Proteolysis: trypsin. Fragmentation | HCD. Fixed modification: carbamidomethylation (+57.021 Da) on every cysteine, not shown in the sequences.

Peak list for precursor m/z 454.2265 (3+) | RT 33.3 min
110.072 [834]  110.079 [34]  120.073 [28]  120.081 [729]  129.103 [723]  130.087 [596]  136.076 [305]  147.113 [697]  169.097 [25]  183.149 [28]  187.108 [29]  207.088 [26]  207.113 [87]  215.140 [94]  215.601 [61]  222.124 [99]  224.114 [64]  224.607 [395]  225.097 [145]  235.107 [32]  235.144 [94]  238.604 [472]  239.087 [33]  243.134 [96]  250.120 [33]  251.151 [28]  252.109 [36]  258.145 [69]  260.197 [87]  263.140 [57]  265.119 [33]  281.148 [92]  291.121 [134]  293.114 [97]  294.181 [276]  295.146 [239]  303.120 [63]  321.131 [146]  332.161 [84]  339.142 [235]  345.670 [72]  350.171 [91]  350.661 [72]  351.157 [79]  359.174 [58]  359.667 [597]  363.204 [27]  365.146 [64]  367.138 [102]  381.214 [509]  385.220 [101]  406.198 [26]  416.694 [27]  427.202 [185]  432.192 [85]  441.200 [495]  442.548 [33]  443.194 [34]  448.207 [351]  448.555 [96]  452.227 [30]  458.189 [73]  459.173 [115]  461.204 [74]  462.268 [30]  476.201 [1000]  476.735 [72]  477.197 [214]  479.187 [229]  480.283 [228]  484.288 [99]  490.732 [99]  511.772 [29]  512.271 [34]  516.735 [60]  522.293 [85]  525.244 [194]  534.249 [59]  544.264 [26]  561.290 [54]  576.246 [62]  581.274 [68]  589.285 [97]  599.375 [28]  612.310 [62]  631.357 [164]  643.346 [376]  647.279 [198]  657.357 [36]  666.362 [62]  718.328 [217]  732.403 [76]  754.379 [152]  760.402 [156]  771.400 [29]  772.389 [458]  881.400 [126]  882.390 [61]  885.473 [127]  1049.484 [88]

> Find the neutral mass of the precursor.
The neutral mass is 1359.658 Da, from (m/z − 1.00728) × 3.

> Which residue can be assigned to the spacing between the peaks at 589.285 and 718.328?
Taking the difference yields 129.043, in agreement with glutamine (Q) with deamidation, residue mass 129.043.

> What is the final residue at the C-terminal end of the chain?
K = lysine.

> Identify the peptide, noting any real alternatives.
HSNHLQ(+0.98)YVSFK
How sure: firm, 99%
Runners-up: none

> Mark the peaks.
110.072,imm H
120.081,imm F
129.103,y1-H2O
130.087,y1-NH3
136.076,imm Y
147.113,y1
169.097,int VS-H2O
187.108,int VS
207.088,b2-H2O
207.113,int SF-CO
215.140,int LQ(+0.98)-CO
224.114,int NH-CO
225.097,b2
235.107,int SF
235.144,int YV-CO
238.604,b4(2+)
243.134,int LQ(+0.98)
251.151,int HL
252.109,int NH
263.140,int YV
265.119,int Q(+0.98)Y-CO
293.114,int Q(+0.98)Y
294.181,y2
295.146,b5(2+)
321.131,b3-H2O
332.161,int YVS-H2O
339.142,b3
350.171,int YVS
350.661,b6-H2O(2+)
351.157,b6-NH3(2+)
359.667,b6(2+)
363.204,y3-H2O
381.214,y3
406.198,int LQ(+0.98)Y
432.192,b7-H2O(2+)
441.200,b7(2+)
448.207,a4
448.555,precursor-NH3(3+)
452.227,int SNHL
458.189,b4-H2O
459.173,b4-NH3
462.268,y4-H2O
476.201,b4
480.283,y4
490.732,b8(2+)
511.772,y8(2+)
512.271,y8(2+) 13C
525.244,b9-H2O(2+)
534.249,b9(2+)
561.290,a5
589.285,b5
612.310,y10(2+)
643.346,y5
718.328,b6
754.379,y6-H2O
772.389,y6
885.473,y7
1049.484,b9-H2O

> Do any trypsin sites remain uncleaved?
No missed cleavages.

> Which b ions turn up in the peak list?
b2, b3, b4, b5, b6, b7, b8 and b9.

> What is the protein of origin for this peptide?
F-box/LRR-repeat protein 3 (FBXL3, Q9UKT7), residues 106 to 116.

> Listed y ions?
y1, y2, y3, y4, y5, y6, y7, y8 and y10.